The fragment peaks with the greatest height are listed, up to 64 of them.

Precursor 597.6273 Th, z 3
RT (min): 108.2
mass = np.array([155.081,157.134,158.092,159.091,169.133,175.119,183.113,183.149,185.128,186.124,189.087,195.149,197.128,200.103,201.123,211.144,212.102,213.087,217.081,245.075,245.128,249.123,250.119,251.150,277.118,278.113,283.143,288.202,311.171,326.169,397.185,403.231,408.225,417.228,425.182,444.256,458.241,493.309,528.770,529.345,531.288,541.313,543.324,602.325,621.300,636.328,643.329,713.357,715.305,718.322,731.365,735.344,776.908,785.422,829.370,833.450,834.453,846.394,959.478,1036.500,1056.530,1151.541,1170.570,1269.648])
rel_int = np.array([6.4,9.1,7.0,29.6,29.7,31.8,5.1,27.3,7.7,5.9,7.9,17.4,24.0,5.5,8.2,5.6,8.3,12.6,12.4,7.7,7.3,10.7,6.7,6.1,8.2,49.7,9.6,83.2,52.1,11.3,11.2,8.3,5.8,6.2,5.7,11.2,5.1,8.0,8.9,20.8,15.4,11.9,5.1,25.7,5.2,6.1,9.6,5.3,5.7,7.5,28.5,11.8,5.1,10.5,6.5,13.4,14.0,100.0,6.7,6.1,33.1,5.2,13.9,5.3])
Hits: {"GGYFPVNPIDEAQDLR": "near certain"}
Theoretical neutral mass: 1789.8635 Da
Protein: Glutamine synthetase (glnA, Q5LR37)
Protein's organism: Ruegeria pomeroyi
Precursor neutral mass: 1789.860 Da
Order not shown by the fragments: G1-Y3
Annotated peaks: 158.092 (y1-17), 169.133 (PV-28 internal), 175.119 (y1), 183.149 (PI-28 internal), 197.128 (PV internal), 200.103 (AQ internal), 211.144 (PI internal), 212.102 (NP internal), 217.081 (DE-28 internal), 245.075 (DE internal), 245.128 (FP internal), 250.119 (a3), 278.113 (b3), 288.202 (y2), 311.171 (PVN internal), 326.169 (PID internal), 397.185 (a4), 403.231 (y3), 408.225 (PVNP internal), 425.182 (b4), 458.241 (FPVN internal), 528.770 (y9^2+), 531.288 (y4), 602.325 (y5), 621.300 (b6), 713.357 (y6-18), 718.322 (b7-17), 731.365 (y6), 735.344 (b7), 829.370 (y7-17), 846.394 (y7), 959.478 (y8), 1056.530 (y9), 1170.570 (y10), 1269.648 (y11)

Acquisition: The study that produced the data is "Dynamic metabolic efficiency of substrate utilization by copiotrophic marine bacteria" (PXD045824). Species in the dataset: Alteromonas macleodii and Ruegeria pomeroyi DSS-3. Sample conditions: strain: DSS-3; material: cells; medium: acetate. Peptides were generated by digestion with trypsin. The instrument was Orbitrap Fusion.